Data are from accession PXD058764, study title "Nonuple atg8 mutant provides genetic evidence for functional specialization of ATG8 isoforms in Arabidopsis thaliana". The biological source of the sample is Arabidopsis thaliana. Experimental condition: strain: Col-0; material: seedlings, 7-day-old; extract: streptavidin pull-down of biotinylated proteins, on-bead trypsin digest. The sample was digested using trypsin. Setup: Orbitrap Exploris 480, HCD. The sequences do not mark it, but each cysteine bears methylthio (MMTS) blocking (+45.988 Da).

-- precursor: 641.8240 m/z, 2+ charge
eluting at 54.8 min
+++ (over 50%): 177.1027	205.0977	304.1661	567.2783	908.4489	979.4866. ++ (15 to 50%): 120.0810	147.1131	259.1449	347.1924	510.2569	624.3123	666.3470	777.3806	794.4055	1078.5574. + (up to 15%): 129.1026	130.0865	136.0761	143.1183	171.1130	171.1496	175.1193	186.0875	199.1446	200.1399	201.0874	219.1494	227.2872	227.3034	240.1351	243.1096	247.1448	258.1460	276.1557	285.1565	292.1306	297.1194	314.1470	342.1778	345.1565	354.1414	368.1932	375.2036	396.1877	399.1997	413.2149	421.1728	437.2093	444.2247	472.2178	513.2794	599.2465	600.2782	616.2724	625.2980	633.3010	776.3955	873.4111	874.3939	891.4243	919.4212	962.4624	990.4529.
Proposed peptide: GFVANQVGYAEK
Probability: 0.99
Other contenders: nothing close
PTMs: none
Chemical formula: C58H87N15O18
Calculated monoisotopic mass: 1281.6354 Da
Matched intensity: 86%
Bond coverage: 10 of 11
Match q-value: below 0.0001
Fragment ions: {"Imm-F": 120.08, "y1-H2O": 129.10, "y1-NH3": 130.09, "Imm-Y": 136.08, "internal VA-CO": 143.12, "y1": 147.11, "internal VA": 171.11, "a2": 177.10, "internal AN": 186.09, "internal AE": 201.09, "b2": 205.10, "internal FV-CO": 219.15, "internal NQ": 243.11, "internal FV": 247.14, "y2-H2O": 258.15, "y2": 276.16, "internal VAN": 285.16, "internal GYA": 292.13, "b3": 304.17, "internal ANQ": 314.15, "internal NQV": 342.18, "y3": 347.19, "b4": 375.20, "internal NQVG": 399.20, "internal VANQ": 413.21, "internal GYAE": 421.17, "b5-NH3": 472.22, "y4": 510.26, "y5": 567.28, "b6-NH3": 600.28, "y6": 666.35, "y7-H2O": 776.40, "y7-NH3": 777.38, "y7": 794.41, "y8-NH3": 891.42, "y8": 908.45, "y9-NH3": 962.46, "y9": 979.49, "y10": 1078.56}